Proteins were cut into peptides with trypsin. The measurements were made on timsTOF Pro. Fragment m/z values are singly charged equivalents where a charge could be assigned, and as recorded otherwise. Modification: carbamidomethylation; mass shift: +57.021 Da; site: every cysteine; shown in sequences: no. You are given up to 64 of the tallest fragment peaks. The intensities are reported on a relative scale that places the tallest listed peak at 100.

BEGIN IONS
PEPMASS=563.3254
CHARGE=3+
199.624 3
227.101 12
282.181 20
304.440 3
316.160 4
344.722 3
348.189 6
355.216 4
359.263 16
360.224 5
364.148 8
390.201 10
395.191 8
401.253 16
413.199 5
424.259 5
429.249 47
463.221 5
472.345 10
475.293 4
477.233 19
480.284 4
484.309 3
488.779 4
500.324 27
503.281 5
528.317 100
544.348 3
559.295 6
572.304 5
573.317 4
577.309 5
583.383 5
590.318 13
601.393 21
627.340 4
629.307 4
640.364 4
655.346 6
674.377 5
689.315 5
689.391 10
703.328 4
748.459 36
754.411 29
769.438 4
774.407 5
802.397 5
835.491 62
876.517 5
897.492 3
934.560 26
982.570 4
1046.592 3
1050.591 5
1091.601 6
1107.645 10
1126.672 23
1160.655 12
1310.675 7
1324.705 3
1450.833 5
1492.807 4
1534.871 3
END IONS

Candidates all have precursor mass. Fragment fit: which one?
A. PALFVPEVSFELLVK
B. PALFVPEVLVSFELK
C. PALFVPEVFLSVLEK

The answer is A. The counts of b and y ions that match are 11 for A, 7 for B and 8 for C.

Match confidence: secure, 99%
Interpreted peaks:
227.101,int PE
282.181,b3
359.263,y3
360.224,int LFV
364.148,int SFE
390.201,int FEL
401.253,a4
413.199,int PEVS
429.249,b4
463.221,int EVSF
472.345,y4
477.233,int SFEL
500.324,a5
528.317,b5
583.383,y5-H2O
601.393,y5
689.315,int PEVSFE
748.459,y6
754.411,b7
835.491,y7
934.560,y8
1160.655,y10